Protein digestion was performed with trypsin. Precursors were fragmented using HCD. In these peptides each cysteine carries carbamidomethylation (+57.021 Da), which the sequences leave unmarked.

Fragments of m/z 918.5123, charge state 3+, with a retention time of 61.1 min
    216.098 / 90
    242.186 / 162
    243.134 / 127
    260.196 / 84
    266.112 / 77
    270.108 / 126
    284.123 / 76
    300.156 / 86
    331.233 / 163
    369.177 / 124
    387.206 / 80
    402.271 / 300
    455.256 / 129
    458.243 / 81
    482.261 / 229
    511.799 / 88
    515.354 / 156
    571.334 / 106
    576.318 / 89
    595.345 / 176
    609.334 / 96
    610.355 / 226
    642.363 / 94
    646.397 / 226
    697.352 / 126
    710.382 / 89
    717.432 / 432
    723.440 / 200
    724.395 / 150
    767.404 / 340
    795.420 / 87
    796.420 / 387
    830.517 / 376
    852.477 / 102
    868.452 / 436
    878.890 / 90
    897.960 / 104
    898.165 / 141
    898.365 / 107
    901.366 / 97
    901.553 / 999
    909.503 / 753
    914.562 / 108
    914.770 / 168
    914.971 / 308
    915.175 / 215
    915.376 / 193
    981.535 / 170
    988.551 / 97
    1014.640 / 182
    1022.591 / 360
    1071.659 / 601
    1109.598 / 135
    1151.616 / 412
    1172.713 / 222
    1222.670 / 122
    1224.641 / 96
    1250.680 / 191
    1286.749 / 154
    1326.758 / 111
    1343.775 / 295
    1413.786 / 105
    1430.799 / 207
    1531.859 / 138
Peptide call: GEIKPGDVLIEATSGNTGIALAMIAALK [99%]
Chemical formula: C121H209N31O39S; Calculated mass: 2752.5045 Da; Intensity explained: 63%; Cleavages seen: 21 of 27; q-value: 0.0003; Neutral mass: 2752.515 Da; Residues whose order the peaks leave open: G1-I3, K4-D7, L27-K28
Explained peaks:
- 216.098: internal-NT
- 242.186: y2-H2O
- 243.134: internal-EI
- 260.196: y2
- 270.108: internal-PGD
- 300.156: b3
- 331.233: y3
- 369.177: internal-PGDV
- 387.206: internal-ALAM
- 402.271: y4
- 455.256: b9²⁺
- 482.261: internal-PGDVL
- 511.799: b10²⁺
- 515.354: y5
- 576.318: b11²⁺
- 595.345: internal-PGDVLI
- 646.397: y6
- 697.352: b7
- 717.432: y7
- 796.420: b8
- 830.517: y8
- 901.553: y9
- 909.503: b9
- 1014.640: y10
- 1022.591: b10
- 1071.659: y11
- 1172.713: y12
- 1222.670: b12
- 1286.749: y13
- 1326.758: y14-NH3
- 1343.775: y14
- 1413.786: y15-NH3
- 1430.799: y15
- 1531.859: y16